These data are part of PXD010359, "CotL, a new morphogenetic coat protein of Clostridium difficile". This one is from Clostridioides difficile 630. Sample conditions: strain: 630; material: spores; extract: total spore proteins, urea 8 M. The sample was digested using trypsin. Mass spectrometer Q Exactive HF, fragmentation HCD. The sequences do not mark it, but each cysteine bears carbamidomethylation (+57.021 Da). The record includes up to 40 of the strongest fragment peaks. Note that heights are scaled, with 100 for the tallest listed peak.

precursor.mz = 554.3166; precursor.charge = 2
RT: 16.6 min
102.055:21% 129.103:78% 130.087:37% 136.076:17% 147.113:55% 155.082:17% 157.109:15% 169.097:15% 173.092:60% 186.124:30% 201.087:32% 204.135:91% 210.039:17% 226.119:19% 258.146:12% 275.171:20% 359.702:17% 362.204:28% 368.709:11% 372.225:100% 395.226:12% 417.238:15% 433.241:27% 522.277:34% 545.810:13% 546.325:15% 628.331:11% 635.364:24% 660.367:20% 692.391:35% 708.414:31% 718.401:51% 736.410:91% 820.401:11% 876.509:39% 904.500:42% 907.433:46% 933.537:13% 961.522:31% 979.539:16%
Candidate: RHVELTPAGK
Reliability: 99%
Not ruled out: none
Mods: none | Molecular formula: C48H82N16O14 | Precursor error: -0.9 ppm | Backbone bonds with an ion: 6 of 9 | Taxon: Clostridioides difficile
Fragment ions: 102.055 immonium E | 129.103 y(1)-H2O | 130.087 y(1)-NH3 | 147.113 y(1) | 169.097 int PA | 186.124 y(2)-H2O | 204.135 y(2) | 226.119 int PAG | 258.146 y(3)-NH3 | 275.171 y(3) | 359.702 b(6)-H2O 2+ | 368.709 b(6) 2+ | 372.225 y(4) | 417.238 b(7) 2+ | 522.277 b(4) | 635.364 b(5) | 708.414 a(6) | 718.401 b(6)-H2O | 736.410 b(6) | 876.509 a(8) | 904.500 b(8) | 961.522 b(9)